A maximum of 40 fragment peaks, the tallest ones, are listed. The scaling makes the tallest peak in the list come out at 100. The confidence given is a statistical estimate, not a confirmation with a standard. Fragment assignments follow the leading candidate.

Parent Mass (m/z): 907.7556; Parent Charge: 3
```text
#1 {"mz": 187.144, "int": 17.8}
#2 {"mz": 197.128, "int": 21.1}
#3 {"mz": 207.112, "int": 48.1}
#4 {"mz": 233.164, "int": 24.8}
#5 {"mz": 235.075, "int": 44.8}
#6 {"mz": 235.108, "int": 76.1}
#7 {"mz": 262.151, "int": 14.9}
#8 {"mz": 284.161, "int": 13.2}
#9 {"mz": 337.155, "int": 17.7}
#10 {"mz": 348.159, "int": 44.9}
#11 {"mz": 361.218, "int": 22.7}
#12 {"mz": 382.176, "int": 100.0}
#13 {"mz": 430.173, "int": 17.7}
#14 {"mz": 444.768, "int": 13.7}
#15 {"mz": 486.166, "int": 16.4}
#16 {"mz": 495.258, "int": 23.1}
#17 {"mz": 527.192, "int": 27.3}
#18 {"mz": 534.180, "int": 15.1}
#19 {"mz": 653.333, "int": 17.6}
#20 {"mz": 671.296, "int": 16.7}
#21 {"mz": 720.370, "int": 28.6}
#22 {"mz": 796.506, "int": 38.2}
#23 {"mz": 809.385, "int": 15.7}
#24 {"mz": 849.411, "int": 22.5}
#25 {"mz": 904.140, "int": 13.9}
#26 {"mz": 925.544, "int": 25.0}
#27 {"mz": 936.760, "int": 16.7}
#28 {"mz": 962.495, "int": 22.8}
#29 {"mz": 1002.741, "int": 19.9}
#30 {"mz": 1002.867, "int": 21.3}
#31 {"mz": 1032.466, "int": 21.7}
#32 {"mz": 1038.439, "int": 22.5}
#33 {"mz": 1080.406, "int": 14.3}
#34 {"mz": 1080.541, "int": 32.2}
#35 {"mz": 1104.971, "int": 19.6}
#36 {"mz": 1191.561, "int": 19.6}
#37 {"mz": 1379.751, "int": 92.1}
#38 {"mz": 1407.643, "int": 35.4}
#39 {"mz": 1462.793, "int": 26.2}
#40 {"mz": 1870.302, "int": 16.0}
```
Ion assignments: 382.176 = b3, 235.108 = b2, 207.112 = a2, 1407.643 = y12-CH4SO, 720.370 = y6-CH4SO, 495.258 = b4, 962.495 = y8-CH4SO, 361.218 = y3, 849.411 = y7-CH4SO, 1191.561 = y10-CH4SO, 430.173 = int PGM[+15.9949]Q, 262.151 = y2
What it could be:
* SFFIVPGM[+15.9949]QNLSENDLEFM[+15.9949]EVSR, probability 60%
* other, probability 40%

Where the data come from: This sample is of Chlorobaculum tepidum TLS origin. Sample details: material: whole cell lysate; time: 40 hours post incubation. The proteins underwent trypsin digestion. Fragment ions were generated by HCD.